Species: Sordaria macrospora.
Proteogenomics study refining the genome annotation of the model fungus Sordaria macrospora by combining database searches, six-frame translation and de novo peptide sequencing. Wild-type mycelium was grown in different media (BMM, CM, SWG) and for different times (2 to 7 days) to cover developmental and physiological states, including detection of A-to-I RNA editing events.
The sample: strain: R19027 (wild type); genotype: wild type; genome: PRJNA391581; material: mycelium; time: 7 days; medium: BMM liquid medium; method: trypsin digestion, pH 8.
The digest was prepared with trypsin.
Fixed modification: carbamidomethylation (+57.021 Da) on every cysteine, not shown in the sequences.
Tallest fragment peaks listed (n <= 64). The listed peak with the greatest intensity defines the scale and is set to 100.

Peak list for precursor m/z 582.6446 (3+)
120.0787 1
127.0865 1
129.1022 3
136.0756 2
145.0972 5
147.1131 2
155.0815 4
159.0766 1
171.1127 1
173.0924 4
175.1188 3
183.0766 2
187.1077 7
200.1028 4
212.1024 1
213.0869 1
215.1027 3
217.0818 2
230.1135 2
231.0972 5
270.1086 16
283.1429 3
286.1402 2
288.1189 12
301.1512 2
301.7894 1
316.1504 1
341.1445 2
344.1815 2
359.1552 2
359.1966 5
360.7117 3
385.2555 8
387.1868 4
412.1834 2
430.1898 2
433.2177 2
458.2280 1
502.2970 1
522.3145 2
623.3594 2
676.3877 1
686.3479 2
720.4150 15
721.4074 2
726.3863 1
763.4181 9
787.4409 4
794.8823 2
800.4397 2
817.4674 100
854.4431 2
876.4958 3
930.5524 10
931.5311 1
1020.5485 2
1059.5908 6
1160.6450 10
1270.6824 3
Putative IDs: {"ATDVAQTELPPTHPIR": 0.99}
PTMs: none; Precursor mass error: +0.7 ppm; Matched intensity: 82%; Bond coverage: 13 of 15; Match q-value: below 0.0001; From protein: 14-3-3 domain-containing protein (SMACR_00625, A0A8S8ZRF9); Position in protein: 154-169; Taxon: Sordaria macrospora; Measured neutral mass: 1744.912 Da; Stretches of unproven order: A1-T2, P14-I15
Labelled peaks:
120.0787 1 none
127.0865 1 none
129.1022 3 none
136.0756 2 none
145.0972 5 a_2
147.1131 2 none
155.0815 4 b_2-H2O
159.0766 1 none
171.1127 1 int VA
173.0924 4 b_2
175.1188 3 y_1
183.0766 2 none
187.1077 7 int DV-CO
200.1028 4 int AQ
212.1024 1 int QT-H2O
213.0869 1 int TE-H2O
215.1027 3 int DV
217.0818 2 int TD
230.1135 2 int QT
231.0972 5 int TE
270.1086 16 b_3-H2O
283.1429 3 none
286.1402 2 int DVA
288.1189 12 b_3
301.1512 2 int AQT
301.7894 1 none
316.1504 1 int TDV
341.1445 2 int QTE-H2O
344.1815 2 int TEL
359.1552 2 int QTE
359.1966 5 none
360.7117 3 y_6++
385.2555 8 y_3
387.1868 4 b_4
412.1834 2 none
430.1898 2 int AQTE
433.2177 2 int PPTH
458.2280 1 b_5
502.2970 1 none
522.3145 2 y_4
623.3594 2 y_5
676.3877 1 none
686.3479 2 none
720.4150 15 y_6
721.4074 2 none
726.3863 1 none
763.4181 9 none
787.4409 4 none
794.8823 2 none
800.4397 2 y_7-NH3
817.4674 100 y_7
854.4431 2 none
876.4958 3 none
930.5524 10 y_8
931.5311 1 none
1020.5485 2 none
1059.5908 6 y_9
1160.6450 10 y_10
1270.6824 3 y_11-H2O